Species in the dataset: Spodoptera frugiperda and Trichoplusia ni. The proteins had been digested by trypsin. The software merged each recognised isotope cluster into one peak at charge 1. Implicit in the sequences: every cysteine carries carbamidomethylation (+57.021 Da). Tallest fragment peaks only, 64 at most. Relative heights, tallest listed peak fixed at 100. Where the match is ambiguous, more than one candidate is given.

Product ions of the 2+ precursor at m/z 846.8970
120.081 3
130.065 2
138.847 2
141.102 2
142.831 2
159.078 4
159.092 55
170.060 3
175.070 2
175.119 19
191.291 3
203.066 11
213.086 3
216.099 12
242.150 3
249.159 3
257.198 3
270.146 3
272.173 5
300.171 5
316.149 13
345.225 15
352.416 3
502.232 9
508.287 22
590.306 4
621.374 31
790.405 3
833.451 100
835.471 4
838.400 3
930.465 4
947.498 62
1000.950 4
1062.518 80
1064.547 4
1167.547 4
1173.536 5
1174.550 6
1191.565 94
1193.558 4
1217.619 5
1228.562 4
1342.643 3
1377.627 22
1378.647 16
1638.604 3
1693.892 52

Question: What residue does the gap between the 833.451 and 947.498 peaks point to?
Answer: They sit 114.047 apart, and that matches asparagine (N) (residue mass 114.043).

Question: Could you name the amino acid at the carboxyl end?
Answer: R = arginine.

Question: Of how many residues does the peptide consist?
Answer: 14 residues long.

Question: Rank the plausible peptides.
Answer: SDLWEDNPDIYGIR
Reliability: 99%

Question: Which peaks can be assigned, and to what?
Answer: 175.119 (y1) | 345.225 (y3) | 508.287 (y4) | 621.374 (y5) | 833.451 (y7) | 947.498 (y8) | 1062.518 (y9) | 1191.565 (y10) | 1377.627 (y11) | 203.066 (b2) | 316.149 (b3) | 502.232 (b4) | 930.465 (y8-17) | 1173.536 (y10-18) | 1174.550 (y10-17) | 175.070 (a2) | 213.086 (internal PD) | 272.173 (internal LW-28) | 300.171 (internal LW) | 159.092 (W immonium)